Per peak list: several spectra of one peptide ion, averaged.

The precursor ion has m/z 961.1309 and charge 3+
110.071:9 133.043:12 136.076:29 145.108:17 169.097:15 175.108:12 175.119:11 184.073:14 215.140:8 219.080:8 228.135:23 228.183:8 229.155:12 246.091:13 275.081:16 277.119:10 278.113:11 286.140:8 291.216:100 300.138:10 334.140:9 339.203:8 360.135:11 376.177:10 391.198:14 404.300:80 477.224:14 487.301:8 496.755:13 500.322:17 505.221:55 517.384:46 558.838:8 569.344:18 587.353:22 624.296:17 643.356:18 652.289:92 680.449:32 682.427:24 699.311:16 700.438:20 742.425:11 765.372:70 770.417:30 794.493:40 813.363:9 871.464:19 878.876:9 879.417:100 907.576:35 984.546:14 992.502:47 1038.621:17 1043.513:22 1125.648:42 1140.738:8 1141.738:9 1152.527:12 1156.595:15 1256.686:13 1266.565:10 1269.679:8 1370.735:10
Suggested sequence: [iTRAQ4plex]-AC[Carbamidomethyl]EFLNLC[Carbamidomethyl]NMNNMSMLNYLLK[iTRAQ4plex] - firm
PTMs: an iTRAQ 4-plex tag on the N-terminus, carbamidomethylation on C2, carbamidomethylation on C8 and an iTRAQ 4-plex tag on K21; Theoretical neutral mass: 2880.3708 Da; Matched intensity: 69%; Cleavages seen: 18 of 20; Residues the ladder does not order: A1-C2, M10-N11
Fragment matches:
291.216: y(1)
404.300: y(2)
517.384: y(3)
680.449: y(4)
794.493: y(5)
907.576: y(6)
1038.621: y(7)
1125.648: y(8)
1256.686: y(9)
1370.735: y(10)
376.177: b(2)
505.221: b(3)
652.289: b(4)
765.372: b(5)
879.417: b(6)
992.502: b(7)
1152.527: b(8)
1266.565: b(9)
477.224: a(3)
624.296: a(4)
219.080: internal MS
228.135: internal LN
246.091: internal NM
275.081: internal C[Carbamidomethyl]N
277.119: internal EF
278.113: internal NY
360.135: internal NMN
391.198: internal LNY
133.043: imm. C(cam)
136.076: imm. Y
145.108: tag ion

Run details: Species of origin: Plasmodium falciparum. Fragmentation method: HCD.